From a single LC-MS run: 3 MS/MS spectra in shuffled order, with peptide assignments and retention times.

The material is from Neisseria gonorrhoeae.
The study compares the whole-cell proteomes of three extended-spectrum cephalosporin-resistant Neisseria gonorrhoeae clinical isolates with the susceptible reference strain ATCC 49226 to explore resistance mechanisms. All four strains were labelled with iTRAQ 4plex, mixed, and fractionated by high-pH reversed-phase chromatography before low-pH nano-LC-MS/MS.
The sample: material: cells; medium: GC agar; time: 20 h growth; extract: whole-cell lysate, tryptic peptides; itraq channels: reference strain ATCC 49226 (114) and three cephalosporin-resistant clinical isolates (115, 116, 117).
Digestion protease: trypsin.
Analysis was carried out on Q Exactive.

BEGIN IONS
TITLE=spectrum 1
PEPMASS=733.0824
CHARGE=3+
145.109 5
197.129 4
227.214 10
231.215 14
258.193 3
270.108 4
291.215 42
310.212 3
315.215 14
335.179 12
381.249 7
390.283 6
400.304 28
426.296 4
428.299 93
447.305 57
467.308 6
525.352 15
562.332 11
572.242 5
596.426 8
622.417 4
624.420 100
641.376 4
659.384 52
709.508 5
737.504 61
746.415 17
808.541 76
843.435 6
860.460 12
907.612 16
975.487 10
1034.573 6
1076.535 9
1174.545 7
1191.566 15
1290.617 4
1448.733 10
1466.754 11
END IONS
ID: [iTRAQ4plex]-LGIPVIAVVDTN[Deamidated]NSPDGVK[iTRAQ4plex]
Estimated probability: 98%
Annotated peaks: 145.109 -> cleaved tag | 197.129 -> int(PV) | 258.193 -> b1 | 270.108 -> int(PDG) | 291.215 -> y1 | 310.212 -> int(IPV) | 315.215 -> b2 | 381.249 -> int(PVIA) | 390.283 -> y2 | 400.304 -> a3 | 428.299 -> b3 | 447.305 -> y3 | 525.352 -> b4 | 562.332 -> y4 | 596.426 -> a5 | 624.420 -> b5 | 641.376 -> y5-H2O | 659.384 -> y5 | 709.508 -> a6 | 737.504 -> b6 | 746.415 -> y6 | 808.541 -> b7 | 843.435 -> y7-NH3 | 860.460 -> y7 | 907.612 -> b8 | 975.487 -> y8 | 1076.535 -> y9 | 1174.545 -> y10-NH3 | 1191.566 -> y10
RT: 82.2 min

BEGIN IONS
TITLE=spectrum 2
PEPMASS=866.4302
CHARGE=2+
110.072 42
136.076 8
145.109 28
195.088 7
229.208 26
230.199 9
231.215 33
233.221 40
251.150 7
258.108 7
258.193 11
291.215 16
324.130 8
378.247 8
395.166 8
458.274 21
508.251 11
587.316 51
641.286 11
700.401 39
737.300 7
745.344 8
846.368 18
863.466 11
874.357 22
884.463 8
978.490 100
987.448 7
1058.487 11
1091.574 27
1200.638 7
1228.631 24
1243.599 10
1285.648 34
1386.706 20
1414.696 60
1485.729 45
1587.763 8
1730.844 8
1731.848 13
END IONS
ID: [iTRAQ4plex]-IAEELYDLHGEAID
Estimated probability: 99%
Annotated peaks: 110.072 -> H immonium | 136.076 -> Y immonium | 145.109 -> cleaved tag | 195.088 -> int(HG) | 230.199 -> a1 | 251.150 -> int(LH) | 258.108 -> int(GEA) | 258.193 -> b1 | 324.130 -> int(HGE) | 395.166 -> int(HGEA) | 458.274 -> b3 | 587.316 -> b4 | 641.286 -> y6 | 700.401 -> b5 | 863.466 -> b6 | 978.490 -> b7 | 1091.574 -> b8 | 1200.638 -> a9 | 1228.631 -> b9 | 1285.648 -> b10 | 1386.706 -> a11 | 1414.696 -> b11 | 1485.729 -> b12 | 1731.848 -> precursor
RT: 79.0 min

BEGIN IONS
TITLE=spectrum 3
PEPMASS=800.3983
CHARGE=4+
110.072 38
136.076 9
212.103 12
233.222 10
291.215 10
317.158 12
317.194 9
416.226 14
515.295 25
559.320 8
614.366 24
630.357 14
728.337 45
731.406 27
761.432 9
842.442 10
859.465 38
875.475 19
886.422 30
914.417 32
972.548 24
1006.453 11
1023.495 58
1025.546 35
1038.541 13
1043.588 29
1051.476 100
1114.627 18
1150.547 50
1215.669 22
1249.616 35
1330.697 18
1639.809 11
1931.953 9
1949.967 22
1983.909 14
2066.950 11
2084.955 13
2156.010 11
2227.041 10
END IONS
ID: [iTRAQ4plex]-FESYGWHVVPNVN[Deamidated]GHDTAAIQTAIEAAR
Estimated probability: 95%
Annotated peaks: 110.072 -> H immonium | 136.076 -> Y immonium | 212.103 -> int(PN) | 317.194 -> y3 | 559.320 -> y5 | 630.357 -> y6 | 728.337 -> b5 | 731.406 -> y7 | 842.442 -> y8-NH3 | 859.465 -> y8 | 886.422 -> a6 | 914.417 -> b6 | 972.548 -> y9 | 1043.588 -> y10 | 1051.476 -> b7 | 1114.627 -> y11 | 1150.547 -> b8 | 1215.669 -> y12 | 1249.616 -> b9 | 1330.697 -> y13 | 1639.809 -> y16 | 1931.953 -> y19-H2O | 1949.967 -> y19 | 1983.909 -> b16 | 2066.950 -> b17-H2O | 2084.955 -> b17 | 2156.010 -> b18 | 2227.041 -> b19
RT: 90.8 min